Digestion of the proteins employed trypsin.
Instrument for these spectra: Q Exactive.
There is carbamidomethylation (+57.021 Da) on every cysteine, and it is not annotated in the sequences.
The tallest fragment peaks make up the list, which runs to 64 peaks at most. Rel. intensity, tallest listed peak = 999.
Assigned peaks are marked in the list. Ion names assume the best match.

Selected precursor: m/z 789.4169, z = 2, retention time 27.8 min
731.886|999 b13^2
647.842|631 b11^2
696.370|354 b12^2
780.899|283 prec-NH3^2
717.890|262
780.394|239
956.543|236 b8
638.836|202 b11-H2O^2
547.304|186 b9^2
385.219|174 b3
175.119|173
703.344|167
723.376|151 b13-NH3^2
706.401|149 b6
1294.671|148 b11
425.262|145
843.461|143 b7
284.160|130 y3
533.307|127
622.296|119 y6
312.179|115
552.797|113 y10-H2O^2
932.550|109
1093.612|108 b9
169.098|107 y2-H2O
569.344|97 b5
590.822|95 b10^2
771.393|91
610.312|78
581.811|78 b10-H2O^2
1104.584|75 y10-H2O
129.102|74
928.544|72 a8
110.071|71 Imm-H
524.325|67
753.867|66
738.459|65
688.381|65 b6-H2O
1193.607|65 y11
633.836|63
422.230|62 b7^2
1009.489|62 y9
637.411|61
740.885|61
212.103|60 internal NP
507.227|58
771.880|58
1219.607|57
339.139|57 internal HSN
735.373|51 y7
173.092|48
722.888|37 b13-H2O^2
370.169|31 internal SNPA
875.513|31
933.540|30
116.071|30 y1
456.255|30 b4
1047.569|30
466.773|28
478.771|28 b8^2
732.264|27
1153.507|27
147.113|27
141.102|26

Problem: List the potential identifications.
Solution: RIDAIHHLHSNPAP
Conf.: 99%

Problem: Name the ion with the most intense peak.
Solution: The ion at m/z 731.886 is b13^2, corresponding to the first 13 residues (RIDAIHHLHSNPA), charge 2+.